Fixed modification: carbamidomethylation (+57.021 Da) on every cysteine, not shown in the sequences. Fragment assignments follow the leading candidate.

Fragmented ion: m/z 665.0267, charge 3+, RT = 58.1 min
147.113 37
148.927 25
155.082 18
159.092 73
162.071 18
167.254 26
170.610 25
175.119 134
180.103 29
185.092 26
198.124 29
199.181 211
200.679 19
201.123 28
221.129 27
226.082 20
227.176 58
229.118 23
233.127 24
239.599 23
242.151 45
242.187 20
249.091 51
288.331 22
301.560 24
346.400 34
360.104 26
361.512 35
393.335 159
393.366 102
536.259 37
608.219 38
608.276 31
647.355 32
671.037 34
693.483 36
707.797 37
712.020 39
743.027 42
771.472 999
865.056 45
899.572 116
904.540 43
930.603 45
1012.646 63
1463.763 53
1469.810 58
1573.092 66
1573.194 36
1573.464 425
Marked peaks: y1 at 175.119; int(PS) at 185.092; a2 at 199.181; int(SL) at 201.123; b2 at 227.176; int(DL) at 229.118; int(LK) at 242.187; int(M[Oxidation]T) at 249.091; int(DED) at 360.104; y7 at 771.472; y8 at 899.572; y9 at 1012.646
Rank 1: LLM[Oxidation]TFDEDLKPSLVTVR
Confidence: 0.90
Other possibilities: nothing close
Monoisotopic mass: 1992.0602 Da
Precursor error: -0.9 ppm
Bond coverage: 5 of 16
Measured neutral mass: 1992.058 Da
Order not shown by the fragments: M3-D8, P11-V16

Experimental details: The material is from Schistosoma mansoni. Conditions of this sample: material: esophageal fragment; time: adult, 45 days after mouse infection. The peptides come from proteins digested with trypsin.